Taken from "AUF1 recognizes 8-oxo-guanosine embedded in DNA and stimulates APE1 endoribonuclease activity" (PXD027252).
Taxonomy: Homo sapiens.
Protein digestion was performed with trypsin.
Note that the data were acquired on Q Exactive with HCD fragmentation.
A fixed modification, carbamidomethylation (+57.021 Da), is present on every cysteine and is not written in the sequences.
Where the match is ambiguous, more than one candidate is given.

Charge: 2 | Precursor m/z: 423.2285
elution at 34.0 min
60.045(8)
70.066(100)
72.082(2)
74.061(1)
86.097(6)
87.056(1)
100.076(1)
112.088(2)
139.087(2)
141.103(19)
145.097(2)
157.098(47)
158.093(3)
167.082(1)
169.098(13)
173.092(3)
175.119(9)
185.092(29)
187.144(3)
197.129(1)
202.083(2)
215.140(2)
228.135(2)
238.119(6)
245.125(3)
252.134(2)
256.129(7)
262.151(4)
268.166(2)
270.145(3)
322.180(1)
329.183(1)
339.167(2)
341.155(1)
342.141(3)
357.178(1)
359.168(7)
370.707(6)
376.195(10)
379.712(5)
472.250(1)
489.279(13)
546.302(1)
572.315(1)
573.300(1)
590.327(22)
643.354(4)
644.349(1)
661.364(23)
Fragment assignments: 175.119 -> y1+ +R; 262.151 -> y2+ +S; 661.364 -> y6+; 379.712 -> y7++ +P; 185.092 -> b2+ +SP; 158.093 -> y1-NH3+; 245.125 -> y2-NH3+; 643.354 -> y6-H2O+; 322.180 -> y6-H2O++; 370.707 -> y7-H2O++; 167.082 -> b2-H2O+; 60.045 -> a1+; 157.098 -> a2+; 70.066 -> P immonium; 112.088 -> R-NH3 immonium
Call: SPSKSPSR - 0.70